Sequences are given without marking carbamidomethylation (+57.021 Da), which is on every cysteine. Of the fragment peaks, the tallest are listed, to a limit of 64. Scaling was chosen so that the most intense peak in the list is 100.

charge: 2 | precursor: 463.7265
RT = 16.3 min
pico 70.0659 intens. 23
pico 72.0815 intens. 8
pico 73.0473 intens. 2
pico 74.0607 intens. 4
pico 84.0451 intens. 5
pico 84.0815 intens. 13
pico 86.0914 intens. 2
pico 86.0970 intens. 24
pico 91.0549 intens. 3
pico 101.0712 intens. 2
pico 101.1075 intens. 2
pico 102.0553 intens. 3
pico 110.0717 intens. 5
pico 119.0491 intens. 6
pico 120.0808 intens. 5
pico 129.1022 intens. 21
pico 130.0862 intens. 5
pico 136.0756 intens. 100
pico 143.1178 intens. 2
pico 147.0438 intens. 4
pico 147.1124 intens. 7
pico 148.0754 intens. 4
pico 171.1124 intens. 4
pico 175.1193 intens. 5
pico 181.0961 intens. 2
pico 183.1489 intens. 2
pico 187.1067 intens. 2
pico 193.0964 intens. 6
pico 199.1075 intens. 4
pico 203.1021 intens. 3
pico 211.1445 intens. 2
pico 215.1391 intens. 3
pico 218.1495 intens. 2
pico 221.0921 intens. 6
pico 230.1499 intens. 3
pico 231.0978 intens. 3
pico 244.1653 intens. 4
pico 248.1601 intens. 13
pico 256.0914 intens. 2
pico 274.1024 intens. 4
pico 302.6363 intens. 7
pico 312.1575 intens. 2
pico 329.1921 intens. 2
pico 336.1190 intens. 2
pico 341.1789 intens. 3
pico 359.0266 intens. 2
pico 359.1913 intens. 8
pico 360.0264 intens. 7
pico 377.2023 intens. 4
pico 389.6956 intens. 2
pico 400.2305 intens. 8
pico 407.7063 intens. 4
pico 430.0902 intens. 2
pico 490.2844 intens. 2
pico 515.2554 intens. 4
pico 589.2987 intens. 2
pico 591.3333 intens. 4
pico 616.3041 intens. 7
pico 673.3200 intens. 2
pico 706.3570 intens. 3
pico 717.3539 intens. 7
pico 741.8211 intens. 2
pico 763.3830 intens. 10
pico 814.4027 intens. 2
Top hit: YGDTIETK (near certain)
Modified residues: none
Elemental formula: C40H63N9O16
Bonds covered: 7 of 7
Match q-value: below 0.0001
Protein match: Cationic amino acid transporter 4 (EmuJ_000996700, A0A068YFZ8)
Taxon: Echinococcus multilocularis
Observed mass: 925.438 Da
Interpreted peaks:
pico 70.0659 intens. 23 = none
pico 72.0815 intens. 8 = none
pico 73.0473 intens. 2 = none
pico 74.0607 intens. 4 = immonium T
pico 84.0451 intens. 5 = immonium E-H2O
pico 84.0815 intens. 13 = immonium K-NH3
pico 86.0914 intens. 2 = none
pico 86.0970 intens. 24 = immonium L/I
pico 91.0549 intens. 3 = none
pico 101.0712 intens. 2 = none
pico 101.1075 intens. 2 = immonium K
pico 102.0553 intens. 3 = immonium E
pico 110.0717 intens. 5 = none
pico 119.0491 intens. 6 = none
pico 120.0808 intens. 5 = none
pico 129.1022 intens. 21 = y1-H2O
pico 130.0862 intens. 5 = y1-NH3
pico 136.0756 intens. 100 = immonium Y
pico 143.1178 intens. 2 = none
pico 147.0438 intens. 4 = none
pico 147.1124 intens. 7 = y1
pico 148.0754 intens. 4 = none
pico 171.1124 intens. 4 = none
pico 175.1193 intens. 5 = none
pico 181.0961 intens. 2 = none
pico 183.1489 intens. 2 = none
pico 187.1067 intens. 2 = none
pico 193.0964 intens. 6 = a2
pico 199.1075 intens. 4 = none
pico 203.1021 intens. 3 = int(ET-CO)
pico 211.1445 intens. 2 = none
pico 215.1391 intens. 3 = int(TI)
pico 218.1495 intens. 2 = none
pico 221.0921 intens. 6 = b2
pico 230.1499 intens. 3 = y2-H2O
pico 231.0978 intens. 3 = int(ET)
pico 244.1653 intens. 4 = none
pico 248.1601 intens. 13 = y2
pico 256.0914 intens. 2 = int(GDT-H2O)
pico 274.1024 intens. 4 = int(GDT)
pico 302.6363 intens. 7 = none
pico 312.1575 intens. 2 = none
pico 329.1921 intens. 2 = none
pico 336.1190 intens. 2 = b3
pico 341.1789 intens. 3 = none
pico 359.0266 intens. 2 = none
pico 359.1913 intens. 8 = y3-H2O
pico 360.0264 intens. 7 = none
pico 377.2023 intens. 4 = y3
pico 389.6956 intens. 2 = none
pico 400.2305 intens. 8 = none
pico 407.7063 intens. 4 = none
pico 430.0902 intens. 2 = none
pico 490.2844 intens. 2 = y4
pico 515.2554 intens. 4 = none
pico 589.2987 intens. 2 = none
pico 591.3333 intens. 4 = y5
pico 616.3041 intens. 7 = none
pico 673.3200 intens. 2 = none
pico 706.3570 intens. 3 = y6
pico 717.3539 intens. 7 = none
pico 741.8211 intens. 2 = none
pico 763.3830 intens. 10 = y7
pico 814.4027 intens. 2 = none
Probable second peptide in the scan: IPTTDAPGR (2+), giving 175.1193: y1 | 211.1445: b2 | 329.1921: y3 | 400.2305: y4 | 515.2554: y5 | 616.3041: y6 | 717.3539: y7 | 814.4027: y8

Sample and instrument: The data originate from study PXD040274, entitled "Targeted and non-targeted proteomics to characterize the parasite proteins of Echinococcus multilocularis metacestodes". The sample material stems from Echinococcus multilocularis. Experimental condition: material: metacestode vesicle tissue; method: nanoLC C18, Q Exactive, data-dependent label-free. The proteins had been digested by trypsin. Which fragmentation method? HCD.